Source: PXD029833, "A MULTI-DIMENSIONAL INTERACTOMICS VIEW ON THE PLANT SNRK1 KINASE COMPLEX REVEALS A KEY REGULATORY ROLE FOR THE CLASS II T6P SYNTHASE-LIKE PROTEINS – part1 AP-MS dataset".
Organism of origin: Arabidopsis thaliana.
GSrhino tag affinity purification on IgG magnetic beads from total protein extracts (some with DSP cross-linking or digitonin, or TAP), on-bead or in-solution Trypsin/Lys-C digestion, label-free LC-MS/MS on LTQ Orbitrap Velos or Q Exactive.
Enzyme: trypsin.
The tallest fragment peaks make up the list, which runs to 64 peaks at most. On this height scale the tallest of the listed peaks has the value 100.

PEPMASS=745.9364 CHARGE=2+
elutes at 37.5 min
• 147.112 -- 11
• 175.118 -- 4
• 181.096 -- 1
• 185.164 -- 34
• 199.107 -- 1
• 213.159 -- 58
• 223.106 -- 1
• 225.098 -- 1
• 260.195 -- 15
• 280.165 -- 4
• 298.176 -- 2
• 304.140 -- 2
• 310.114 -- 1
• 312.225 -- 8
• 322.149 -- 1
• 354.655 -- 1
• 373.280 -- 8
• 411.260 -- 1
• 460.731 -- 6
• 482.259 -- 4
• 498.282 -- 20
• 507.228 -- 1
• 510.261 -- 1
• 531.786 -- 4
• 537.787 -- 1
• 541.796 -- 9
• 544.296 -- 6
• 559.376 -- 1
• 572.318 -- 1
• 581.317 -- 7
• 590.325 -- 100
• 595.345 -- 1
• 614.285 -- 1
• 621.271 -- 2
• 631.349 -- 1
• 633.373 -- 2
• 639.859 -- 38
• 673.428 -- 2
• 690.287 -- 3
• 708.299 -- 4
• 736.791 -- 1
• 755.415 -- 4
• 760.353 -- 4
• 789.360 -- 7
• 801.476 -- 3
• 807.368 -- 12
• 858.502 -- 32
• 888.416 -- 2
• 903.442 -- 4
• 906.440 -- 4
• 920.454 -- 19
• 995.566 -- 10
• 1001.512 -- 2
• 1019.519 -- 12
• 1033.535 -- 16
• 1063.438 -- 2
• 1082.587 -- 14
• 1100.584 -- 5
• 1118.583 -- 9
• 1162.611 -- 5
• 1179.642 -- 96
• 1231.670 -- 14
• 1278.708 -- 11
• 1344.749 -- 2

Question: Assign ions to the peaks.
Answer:
590.325  y11++
1179.642  y11+
213.159  b2+
639.859  y12++
185.164  a2+
858.502  y8+
498.282  y9++
260.195  y2+
1082.587  y10+
1231.670  b12+
1019.519  b10+
147.112  y1+
1278.708  y12+
995.566  y9+
541.796  y10++
1118.583  b11+
373.280  y3+
312.225  b3+
581.317  y11-H2O++
1162.611  y11-NH3+
1100.584  b11-H2O+
801.476  y7+
1344.749  b13+
304.140  int PSH-H2O
1001.512  b10-H2O+
673.428  y6+
621.271  int PSHGQN
633.373  b6+
507.228  int PSHGQ
631.349  y12-NH3++
510.261  b10++
559.376  y5+
322.149  int PSH
225.098  int SH

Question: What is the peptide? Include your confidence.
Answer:
1) LVVPSHGQNSVLLK - very strong

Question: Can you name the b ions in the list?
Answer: b2, b3, b6, b10, b11, b12 and b13.